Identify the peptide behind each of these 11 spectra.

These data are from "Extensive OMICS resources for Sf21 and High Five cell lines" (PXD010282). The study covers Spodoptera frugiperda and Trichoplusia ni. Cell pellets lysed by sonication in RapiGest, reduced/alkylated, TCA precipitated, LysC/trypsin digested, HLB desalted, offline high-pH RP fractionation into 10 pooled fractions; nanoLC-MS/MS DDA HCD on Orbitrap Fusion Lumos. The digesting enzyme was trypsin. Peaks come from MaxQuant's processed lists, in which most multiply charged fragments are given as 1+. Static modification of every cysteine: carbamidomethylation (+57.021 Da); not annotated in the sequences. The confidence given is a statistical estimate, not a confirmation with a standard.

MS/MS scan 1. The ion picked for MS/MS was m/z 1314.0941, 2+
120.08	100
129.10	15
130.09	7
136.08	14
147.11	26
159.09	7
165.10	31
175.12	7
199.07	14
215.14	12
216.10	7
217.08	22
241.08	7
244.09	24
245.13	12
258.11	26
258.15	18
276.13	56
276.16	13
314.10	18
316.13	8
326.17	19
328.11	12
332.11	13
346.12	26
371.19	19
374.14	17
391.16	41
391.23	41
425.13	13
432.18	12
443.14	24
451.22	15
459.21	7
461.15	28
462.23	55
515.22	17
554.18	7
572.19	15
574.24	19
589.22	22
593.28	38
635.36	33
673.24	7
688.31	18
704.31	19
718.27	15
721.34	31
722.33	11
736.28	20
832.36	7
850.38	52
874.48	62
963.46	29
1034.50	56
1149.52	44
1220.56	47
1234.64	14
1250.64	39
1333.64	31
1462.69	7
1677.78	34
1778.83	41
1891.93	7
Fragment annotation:
ion	m/z
y1 +K	147.11
y2 +E	276.16
y3 +W	462.23
y4 +M	593.28
y5 +Q	721.34
y6 +E	850.38
y7 +L	963.46
y8 +A	1034.50
y9 +D	1149.52
y10 +A	1220.56
y11 +L	1333.64
y12 +E	1462.69
y14 +SQ	1677.78
y15 +T	1778.83
y16 +I	1891.93
b2 +FQ	276.13
b3 +D	391.16
b6 +SEE	736.28
y1-H2O	129.10
y1-NH3	130.09
y2-H2O	258.15
y5-NH3	704.31
y6-H2O	832.36
b3-NH3	374.14
b5-H2O	589.22
b6-H2O	718.27
internal-SE-H2O	199.07
internal-IT	215.14
internal-SQ	216.10
internal-SE	217.08
internal-QD	244.09
internal-QE	258.11
internal-DSE-H2O	314.10
internal-WE	316.13
internal-SEE-H2O	328.11
internal-DSE	332.11
internal-SEE	346.12
internal-QEL	371.19
internal-DSEE	461.15
F immonium	120.08
W immonium	159.09
Putative peptide: FQDSEEITSQELADALEQMWEK
Confidence: 99%
Monoisotopic mass: 2626.1745 Da
Precursor neutral mass: 2626.174 Da

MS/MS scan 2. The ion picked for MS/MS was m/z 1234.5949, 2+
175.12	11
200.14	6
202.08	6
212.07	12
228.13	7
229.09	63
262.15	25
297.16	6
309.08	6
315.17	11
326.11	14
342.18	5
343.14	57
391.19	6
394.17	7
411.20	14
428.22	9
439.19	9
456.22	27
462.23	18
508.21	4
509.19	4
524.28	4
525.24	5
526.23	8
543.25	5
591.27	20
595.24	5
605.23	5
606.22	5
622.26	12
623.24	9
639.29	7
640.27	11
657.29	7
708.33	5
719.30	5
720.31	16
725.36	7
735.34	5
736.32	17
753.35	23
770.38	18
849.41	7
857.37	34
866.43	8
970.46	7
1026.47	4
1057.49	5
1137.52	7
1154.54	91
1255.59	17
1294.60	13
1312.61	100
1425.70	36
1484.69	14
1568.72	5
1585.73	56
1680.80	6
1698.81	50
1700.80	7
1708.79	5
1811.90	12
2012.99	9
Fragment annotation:
ion	m/z
y1 +R	175.12
y2 +S	262.15
y3 +E	391.19
y4 +A	462.23
y5 +E	591.27
y6 +E	720.31
y7 +H	857.37
y8 +I	970.46
y9 +S	1057.49
y10 +P	1154.54
y11 +T	1255.59
y12 +G	1312.61
y13 +I	1425.70
y14 +C	1585.73
y15 +L	1698.81
y16 +I	1811.90
y18 +SN	2012.99
b2 +NN	229.09
b3 +N	343.14
b4 +I	456.22
b5 +S	543.25
b6 +N	657.29
b7 +I	770.38
y10-NH3	1137.52
y12-H2O	1294.60
y15-H2O	1680.80
b2-NH3	212.07
b3-NH3	326.11
b4-NH3	439.19
b5-H2O	525.24
b5-NH3	526.23
b6-H2O	639.29
b6-NH3	640.27
b7-NH3	753.35
b8-NH3	866.43
b9-NH3	1026.47
internal-NI-CO	200.14
internal-SN	202.08
internal-NI	228.13
internal-NIS-H2O	297.16
internal-NIS	315.17
internal-NNI	342.18
Putative peptide: NNNISNILCIGTPSIHEEAESR
Confidence: 99%
Monoisotopic mass: 2467.1762 Da
Precursor neutral mass: 2467.175 Da

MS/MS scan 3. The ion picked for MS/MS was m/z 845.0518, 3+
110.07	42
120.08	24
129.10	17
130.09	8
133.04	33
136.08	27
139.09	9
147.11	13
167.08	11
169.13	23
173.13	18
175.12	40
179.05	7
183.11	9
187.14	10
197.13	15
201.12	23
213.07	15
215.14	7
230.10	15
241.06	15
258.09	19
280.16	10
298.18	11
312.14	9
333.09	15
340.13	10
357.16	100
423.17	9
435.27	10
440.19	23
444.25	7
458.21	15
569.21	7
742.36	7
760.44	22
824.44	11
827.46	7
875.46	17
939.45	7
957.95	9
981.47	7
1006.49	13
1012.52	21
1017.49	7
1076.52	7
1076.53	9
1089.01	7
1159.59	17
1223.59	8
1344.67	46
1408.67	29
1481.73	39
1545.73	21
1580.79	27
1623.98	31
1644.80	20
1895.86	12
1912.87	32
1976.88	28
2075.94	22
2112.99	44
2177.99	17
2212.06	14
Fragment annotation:
ion	m/z
y1 +R	175.12
y3 +LF	435.27
y6 +LM[Oxidation]E	824.44
y7 +D	939.45
y8 +H	1076.52
y9 +F	1223.59
y11 +GQ	1408.67
y12 +H	1545.73
y13 +V	1644.80
y16 +CGD	1976.88
y17 +V	2075.94
y18^2 +T	1089.01
b2 +CP	258.09
b3 +V	357.16
b4 +T	458.21
y6-CH4SO	760.44
y7-CH4SO	875.46
y8-CH4SO	1012.52
y9-CH4SO	1159.59
y11-CH4SO	1344.67
y12-CH4SO	1481.73
y13-CH4SO	1580.79
y16-CH4SO	1912.87
y18-CH4SO	2112.99
y19-CH4SO	2212.06
b4-H2O	440.19
a1	133.04
a2	230.10
internal-PV-CO	169.13
internal-VT-CO	173.13
internal-VT-H2O	183.11
internal-PV	197.13
internal-VT	201.12
internal-PVT-H2O	280.16
internal-PVT	298.18
internal-CGD	333.09
H immonium	110.07
F immonium	120.08
Putative peptide: CPVTVCGDVHGQFHDLM[Oxidation]ELFR
Confidence: 99%
Monoisotopic mass: 2532.1348 Da
Precursor neutral mass: 2532.134 Da

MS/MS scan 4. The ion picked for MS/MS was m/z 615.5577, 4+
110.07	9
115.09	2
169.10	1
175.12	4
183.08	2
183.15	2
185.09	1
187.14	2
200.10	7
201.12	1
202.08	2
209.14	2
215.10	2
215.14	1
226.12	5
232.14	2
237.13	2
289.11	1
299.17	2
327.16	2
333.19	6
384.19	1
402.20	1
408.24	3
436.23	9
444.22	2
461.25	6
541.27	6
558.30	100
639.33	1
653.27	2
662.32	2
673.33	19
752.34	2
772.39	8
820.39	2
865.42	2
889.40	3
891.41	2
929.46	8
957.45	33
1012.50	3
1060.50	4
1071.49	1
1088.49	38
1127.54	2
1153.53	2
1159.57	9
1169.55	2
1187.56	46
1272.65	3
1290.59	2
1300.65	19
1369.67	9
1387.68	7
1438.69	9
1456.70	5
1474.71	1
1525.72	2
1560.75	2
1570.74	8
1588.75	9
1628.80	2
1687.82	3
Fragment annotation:
ion	m/z
y1 +R	175.12
y2 +G	232.14
y3 +T	333.19
y4 +Q	461.25
y5 +P	558.30
y6 +D	673.33
y7 +V	772.39
y11	1159.57
y12 +I	1272.65
y19^2	1012.50
b2 +AQ	200.10
b3 +V	299.17
b4 +H	436.23
b8	820.39
b9 +H	957.45
b10 +M	1088.49
b11 +V	1187.56
b12 +I	1300.65
b13 +S	1387.68
b14 +S	1474.71
b15 +N	1588.75
b16 +V	1687.82
y4-NH3	444.22
y5-NH3	541.27
b2-NH3	183.08
b11-H2O	1169.55
b13-H2O	1369.67
b14-H2O	1456.70
b15-H2O	1570.74
a4	408.24
a9	929.46
a10	1060.50
a15	1560.75
internal-IS	201.12
internal-SN	202.08
internal-VH-CO	209.14
internal-VD	215.10
internal-PQ	226.12
internal-VH	237.13
internal-SSN	289.11
internal-PQT	327.16
internal-PQTG	384.19
internal-ISSN	402.20
internal-PETGHM	653.27
H immonium	110.07
Putative peptide: AQVHPETGHMVISSNVVDPQTGR
Confidence: 99%
Monoisotopic mass: 2458.2023 Da
Precursor neutral mass: 2458.202 Da

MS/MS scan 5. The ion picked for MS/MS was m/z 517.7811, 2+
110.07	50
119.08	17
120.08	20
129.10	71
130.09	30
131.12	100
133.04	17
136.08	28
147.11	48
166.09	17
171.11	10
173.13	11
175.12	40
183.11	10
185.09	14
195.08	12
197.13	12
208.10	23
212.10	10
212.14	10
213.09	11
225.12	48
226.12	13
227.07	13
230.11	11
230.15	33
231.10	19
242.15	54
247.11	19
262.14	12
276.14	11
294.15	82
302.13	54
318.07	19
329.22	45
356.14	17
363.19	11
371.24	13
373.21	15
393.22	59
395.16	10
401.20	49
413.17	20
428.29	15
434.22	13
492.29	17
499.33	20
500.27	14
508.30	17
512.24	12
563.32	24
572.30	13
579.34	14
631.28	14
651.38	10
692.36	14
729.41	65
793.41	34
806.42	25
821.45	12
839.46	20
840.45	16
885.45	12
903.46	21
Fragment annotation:
ion	m/z
y1 +K	147.11
y2 +M[Oxidation]	294.15
y3 +V	393.22
y4 +V	492.29
y5 +A	563.32
y7 +TE	793.41
b2 +IQ	242.15
y1-H2O	129.10
y1-NH3	130.09
y2-CH4SO	230.15
y2-H2O	276.14
y3-CH4SO	329.22
y4-CH4SO	428.29
y5-CH4SO	499.33
y7-CH4SO	729.41
y8-H2O	903.46
b2-NH3	225.12
internal-TEA	302.13
internal-TEAV	401.20
Putative peptide: IQTEAVVM[Oxidation]K
Confidence: 99%
Monoisotopic mass: 1033.5478 Da
Precursor neutral mass: 1033.548 Da

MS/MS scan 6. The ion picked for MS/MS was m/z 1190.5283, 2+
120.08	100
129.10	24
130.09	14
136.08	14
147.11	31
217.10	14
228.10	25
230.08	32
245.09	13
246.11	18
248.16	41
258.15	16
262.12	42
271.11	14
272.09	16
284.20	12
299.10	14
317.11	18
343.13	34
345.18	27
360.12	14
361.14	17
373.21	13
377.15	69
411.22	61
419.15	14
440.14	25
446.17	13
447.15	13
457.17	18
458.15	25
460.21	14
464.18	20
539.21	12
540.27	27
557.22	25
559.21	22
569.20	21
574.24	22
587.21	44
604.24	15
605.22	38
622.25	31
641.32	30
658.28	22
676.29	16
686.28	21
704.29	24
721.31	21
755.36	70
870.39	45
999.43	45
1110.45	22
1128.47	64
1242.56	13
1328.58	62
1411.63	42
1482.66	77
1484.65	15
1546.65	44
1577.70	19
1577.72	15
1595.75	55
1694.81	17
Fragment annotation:
ion	m/z
y1 +K	147.11
y2 +T	248.16
y3 +Y	411.22
y4 +E	540.27
y5 +T	641.32
y6 +N	755.36
y7 +D	870.39
y8 +E	999.43
y9 +E	1128.47
y11 +SI	1328.58
y13 +AM[Oxidation]	1546.65
b2 +FN	262.12
b3 +D	377.15
b4 +S	464.18
b6 +SA	622.25
b7 +V	721.31
y1-H2O	129.10
y1-NH3	130.09
y9-H2O	1110.45
y12-CH4SO	1411.63
y13-CH4SO	1482.66
y14-CH4SO	1595.75
y15-CH4SO	1694.81
b2-NH3	245.09
b3-NH3	360.12
b4-H2O	446.17
b4-NH3	447.15
b6-H2O	604.24
b6-NH3	605.22
b7-NH3	704.29
internal-SSA-H2O	228.10
internal-ND	230.08
internal-SSA	246.11
internal-SAV	258.15
internal-AVI	284.20
internal-NDS-H2O	299.10
internal-NDS	317.11
internal-SSAV	345.18
internal-DSSA	361.14
F immonium	120.08
Y immonium	136.08
Putative peptide: FNDSSAVIAM[Oxidation]SIEEDNTEYTK
Confidence: 99%
Monoisotopic mass: 2379.0424 Da
Precursor neutral mass: 2379.042 Da

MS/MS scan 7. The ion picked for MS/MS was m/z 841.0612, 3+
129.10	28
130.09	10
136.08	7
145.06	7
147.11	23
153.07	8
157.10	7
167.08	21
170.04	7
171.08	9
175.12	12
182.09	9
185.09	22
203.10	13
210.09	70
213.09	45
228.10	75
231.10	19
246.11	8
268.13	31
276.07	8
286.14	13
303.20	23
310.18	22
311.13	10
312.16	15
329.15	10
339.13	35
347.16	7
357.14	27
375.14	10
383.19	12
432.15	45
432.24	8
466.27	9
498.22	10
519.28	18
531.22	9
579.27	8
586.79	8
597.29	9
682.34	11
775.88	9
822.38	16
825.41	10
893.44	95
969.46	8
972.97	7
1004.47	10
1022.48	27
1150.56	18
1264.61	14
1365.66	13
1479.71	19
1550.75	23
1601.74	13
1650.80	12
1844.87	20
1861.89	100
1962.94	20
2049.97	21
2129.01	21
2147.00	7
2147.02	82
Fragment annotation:
ion	m/z
y1 +K	147.11
y3 +GV	303.20
y4 +E	432.24
y5 +S	519.28
y6 +Y	682.34
y8 +PN	893.44
y9 +E	1022.48
y11 +NK	1264.61
y12 +T	1365.66
y13 +N	1479.71
y14 +A	1550.75
y14^2	775.88
y15^2 +V	825.41
y17 +PD	1861.89
y18 +T	1962.94
y19 +S	2049.97
y20 +P	2147.02
b2 +GS	145.06
b3 +T	246.11
y1-H2O	129.10
y1-NH3	130.09
y9-H2O	1004.47
y17-NH3	1844.87
y18-H2O^2	972.97
y20-H2O	2129.01
b3-H2O	228.10
b4-H2O	357.14
internal-GV	157.10
internal-PS-H2O	167.08
internal-PS	185.09
internal-TE-CO	203.10
internal-PD	213.09
internal-TE	231.10
internal-PST-H2O	268.13
internal-PST	286.14
internal-PDV	312.16
internal-PSTP	383.19
internal-PSTPD	498.22
internal-PSTPDV	597.29
Y immonium	136.08
Putative peptide: GSTEPSTPDVANTNKEPNYSEGVK
Confidence: 99%
Monoisotopic mass: 2520.1616 Da
Precursor neutral mass: 2520.162 Da

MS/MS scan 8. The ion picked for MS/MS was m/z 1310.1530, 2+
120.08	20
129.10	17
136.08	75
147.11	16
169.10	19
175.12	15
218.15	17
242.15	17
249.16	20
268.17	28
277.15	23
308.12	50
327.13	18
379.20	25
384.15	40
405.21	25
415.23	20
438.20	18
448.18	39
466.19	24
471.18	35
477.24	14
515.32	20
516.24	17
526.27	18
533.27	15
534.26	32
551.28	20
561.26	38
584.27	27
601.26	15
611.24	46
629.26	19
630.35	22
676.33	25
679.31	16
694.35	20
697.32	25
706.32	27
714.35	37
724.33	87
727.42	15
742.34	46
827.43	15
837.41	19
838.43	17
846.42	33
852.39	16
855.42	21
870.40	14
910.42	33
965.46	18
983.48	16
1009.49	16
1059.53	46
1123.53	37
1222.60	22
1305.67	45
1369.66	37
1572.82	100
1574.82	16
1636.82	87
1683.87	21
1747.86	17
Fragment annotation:
ion	m/z
y1 +K	147.11
y2 +A	218.15
y6	694.35
y8 +TD	910.42
y9 +V	1009.49
y10 +N	1123.53
y11 +V	1222.60
y12 +F	1369.66
y15 +PAV	1636.82
b7	742.34
b8 +I	855.42
b9 +Q	983.48
y1-H2O	129.10
y5-CH4SO	515.32
y6-CH4SO	630.35
y6-H2O	676.33
y8-CH4SO	846.42
y10-CH4SO	1059.53
y12-CH4SO	1305.67
y15-CH4SO	1572.82
y16-NH3	1747.86
b6-H2O	561.26
b7-H2O	724.33
b8-H2O	837.41
b9-H2O	965.46
a7	714.35
a8	827.43
internal-PAV	268.17
internal-SGY	308.12
internal-GYY	384.15
internal-YIQ	405.21
internal-PAVF	415.23
internal-SGYY	471.18
F immonium	120.08
Y immonium	136.08
Putative peptide: IGTSGYYIQPAVFVNVTDDM[Oxidation]TIAK
Confidence: 90%
Monoisotopic mass: 2618.2938 Da
Precursor neutral mass: 2618.291 Da

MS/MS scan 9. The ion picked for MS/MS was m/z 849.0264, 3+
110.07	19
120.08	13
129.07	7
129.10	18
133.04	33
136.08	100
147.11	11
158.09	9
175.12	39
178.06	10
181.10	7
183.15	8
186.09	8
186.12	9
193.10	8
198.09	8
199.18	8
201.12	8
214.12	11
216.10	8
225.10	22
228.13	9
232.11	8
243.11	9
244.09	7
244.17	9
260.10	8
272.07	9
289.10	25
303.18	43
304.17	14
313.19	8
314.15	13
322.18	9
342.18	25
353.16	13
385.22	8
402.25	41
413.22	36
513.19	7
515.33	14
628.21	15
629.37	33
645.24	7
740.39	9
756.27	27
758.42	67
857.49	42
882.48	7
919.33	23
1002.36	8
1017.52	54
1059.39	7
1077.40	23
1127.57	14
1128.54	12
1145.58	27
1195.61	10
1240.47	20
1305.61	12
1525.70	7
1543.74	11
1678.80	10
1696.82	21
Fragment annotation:
ion	m/z
y1 +R	175.12
y3 +GA	303.18
y4 +V	402.25
y5 +I	515.33
y6 +N	629.37
y7 +E	758.42
y8 +V	857.49
y9 +C	1017.52
y10 +Q	1145.58
y11 +C	1305.61
y13 +GY	1525.70
b2 +SH	225.10
b3 +Q	353.16
b4 +C	513.19
b5 +D	628.21
b6 +Q	756.27
b7 +Y	919.33
b9 +TG	1077.40
b10 +Y	1240.47
y1-NH3	158.09
y4-NH3	385.22
y10-H2O	1127.57
y10-NH3	1128.54
b9-H2O	1059.39
internal-GA	129.07
internal-DQ-CO	216.10
internal-NI	228.13
internal-CV-CO	232.11
internal-DQ	244.09
internal-CV	260.10
internal-QC	289.10
H immonium	110.07
C(cam) immonium	133.04
Y immonium	136.08
Putative peptide: SHQCDQYTGYCQCVENIVGAR
Confidence: 99%
Monoisotopic mass: 2544.0580 Da
Precursor neutral mass: 2544.057 Da

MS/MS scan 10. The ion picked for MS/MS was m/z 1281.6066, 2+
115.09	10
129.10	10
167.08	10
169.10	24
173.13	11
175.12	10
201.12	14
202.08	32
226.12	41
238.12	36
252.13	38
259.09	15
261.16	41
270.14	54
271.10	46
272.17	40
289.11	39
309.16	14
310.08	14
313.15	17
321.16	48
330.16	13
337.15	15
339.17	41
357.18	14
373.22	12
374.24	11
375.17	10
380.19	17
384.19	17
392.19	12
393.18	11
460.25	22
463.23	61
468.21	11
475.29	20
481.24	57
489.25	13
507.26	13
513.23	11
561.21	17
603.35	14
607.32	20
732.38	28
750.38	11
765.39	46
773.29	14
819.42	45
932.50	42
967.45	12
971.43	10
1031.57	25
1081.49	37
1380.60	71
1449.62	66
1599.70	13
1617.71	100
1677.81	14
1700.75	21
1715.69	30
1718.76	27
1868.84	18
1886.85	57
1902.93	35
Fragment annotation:
ion	m/z
y2 +NK	261.16
y3 +I	374.24
y4 +T	475.29
y5 +Q	603.35
y7 +SE	819.42
y8 +L	932.50
y9 +V	1031.57
y15	1677.81
y17 +PQ	1902.93
b2 +SN	202.08
b3 +S	289.11
y1-H2O	129.10
b3-H2O	271.10
b4-H2O	384.19
b5-H2O	513.23
internal-PQS	313.15
internal-SLE	330.16
Putative peptide: SNSLEEPQSTEDDVVLSEQTINK
Confidence: 99%
Monoisotopic mass: 2561.1981 Da
Precursor neutral mass: 2561.199 Da

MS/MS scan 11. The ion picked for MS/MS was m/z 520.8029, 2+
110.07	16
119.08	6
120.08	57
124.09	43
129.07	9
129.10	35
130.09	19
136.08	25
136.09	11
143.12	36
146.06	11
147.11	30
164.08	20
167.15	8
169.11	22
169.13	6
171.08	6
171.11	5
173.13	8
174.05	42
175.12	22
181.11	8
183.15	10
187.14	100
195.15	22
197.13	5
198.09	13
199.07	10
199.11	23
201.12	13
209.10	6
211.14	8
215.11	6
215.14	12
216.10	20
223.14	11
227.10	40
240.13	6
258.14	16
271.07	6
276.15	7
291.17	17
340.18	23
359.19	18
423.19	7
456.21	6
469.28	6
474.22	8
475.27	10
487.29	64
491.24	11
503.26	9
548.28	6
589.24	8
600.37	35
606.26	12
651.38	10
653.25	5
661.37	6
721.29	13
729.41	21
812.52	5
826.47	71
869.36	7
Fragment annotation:
ion	m/z
y1 +K	147.11
y3 +GS	291.17
y5 +PV	487.29
y6 +L	600.37
y7 +E	729.41
y8 +P	826.47
b2 +TL	215.14
y1-H2O	129.10
y1-NH3	130.09
y5-H2O	469.28
b2-H2O	197.13
a2	187.14
internal-LPE	340.18
Putative peptide: TLPELPVGSK
Confidence: 99%
Monoisotopic mass: 1039.5914 Da
Precursor neutral mass: 1039.591 Da